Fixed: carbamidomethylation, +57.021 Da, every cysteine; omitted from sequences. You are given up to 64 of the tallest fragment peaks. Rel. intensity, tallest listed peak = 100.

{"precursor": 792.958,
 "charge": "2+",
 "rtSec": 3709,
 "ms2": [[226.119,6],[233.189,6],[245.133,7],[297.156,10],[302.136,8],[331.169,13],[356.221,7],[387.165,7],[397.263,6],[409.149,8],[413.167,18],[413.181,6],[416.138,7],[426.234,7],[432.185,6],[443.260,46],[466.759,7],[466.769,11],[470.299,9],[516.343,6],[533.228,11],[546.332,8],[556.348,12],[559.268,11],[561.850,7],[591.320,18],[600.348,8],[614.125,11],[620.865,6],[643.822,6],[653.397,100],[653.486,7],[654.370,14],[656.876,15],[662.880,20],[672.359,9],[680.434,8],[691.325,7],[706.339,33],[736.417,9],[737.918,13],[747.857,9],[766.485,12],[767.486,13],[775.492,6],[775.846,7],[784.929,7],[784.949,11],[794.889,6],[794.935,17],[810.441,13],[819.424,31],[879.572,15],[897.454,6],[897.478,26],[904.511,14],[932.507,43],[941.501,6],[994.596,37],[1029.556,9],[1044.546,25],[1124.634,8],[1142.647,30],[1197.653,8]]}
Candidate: LFSDKDIIPLPAQK, possible; or LFSDKDLIPLPAQK, possible
The I/L forms fit the peaks equally well.
Fragment assignments under the best match: 297.156: internal PAQ | 426.234: y4-NH3 | 443.260: y4 | 466.759: b8^2 | 470.299: internal KDII | 556.348: y5 | 561.850: y10^2 | 591.320: b5 | 653.397: y6 | 654.370: y12-NH3^2 | 662.880: y12^2 | 706.339: b6 | 736.417: y13^2 | 766.485: y7 | 819.424: b7 | 879.572: y8 | 904.511: a8 | 932.507: b8 | 994.596: y9 | 1029.556: b9 | 1124.634: b10-H2O | 1142.647: b10

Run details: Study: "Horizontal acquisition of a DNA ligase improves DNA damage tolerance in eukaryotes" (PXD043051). Source species: Adineta vaga. Recorded for this sample: material: whole animal soluble protein extract. Digestion: trypsin. Mass spectrometer used: timsTOF Pro.